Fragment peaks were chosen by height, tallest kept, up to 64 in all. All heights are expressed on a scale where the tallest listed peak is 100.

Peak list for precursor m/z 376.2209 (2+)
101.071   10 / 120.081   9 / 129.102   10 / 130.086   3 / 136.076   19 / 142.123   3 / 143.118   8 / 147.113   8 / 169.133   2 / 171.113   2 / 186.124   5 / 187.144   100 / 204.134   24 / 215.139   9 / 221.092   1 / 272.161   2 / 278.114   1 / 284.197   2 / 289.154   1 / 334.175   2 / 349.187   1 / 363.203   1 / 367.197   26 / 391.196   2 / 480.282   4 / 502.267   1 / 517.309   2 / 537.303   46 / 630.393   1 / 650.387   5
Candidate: TLGLYGK
Probability: 0.98
Chemical formula: C35H58N8O10
Error: -0.5 ppm
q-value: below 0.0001
Neutral mass: 750.427 Da
Residues the ladder does not order: none
Peak assignments:
101.071   10 (?) / 120.081   9 (?) / 129.102   10 (y1-H2O) / 130.086   3 (y1-NH3) / 136.076   19 (imm Y) / 142.123   3 (?) / 143.118   8 (internal LG-CO) / 147.113   8 (y1) / 169.133   2 (?) / 171.113   2 (internal LG) / 186.124   5 (y2-H2O) / 187.144   100 (a2) / 204.134   24 (y2) / 215.139   9 (b2) / 221.092   1 (internal YG) / 272.161   2 (b3) / 278.114   1 (?) / 284.197   2 (internal LGL) / 289.154   1 (?) / 334.175   2 (internal GLY) / 349.187   1 (y3-H2O) / 363.203   1 (?) / 367.197   26 (y3) / 391.196   2 (internal GLYG) / 480.282   4 (y4) / 502.267   1 (?) / 517.309   2 (?) / 537.303   46 (y5) / 630.393   1 (?) / 650.387   5 (y6)

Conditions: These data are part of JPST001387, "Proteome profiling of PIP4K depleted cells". Sample species: Homo sapiens. Sample conditions: strain: U2OS; material: cells. The sample was digested using trypsin. Note that the instrument was Q Exactive.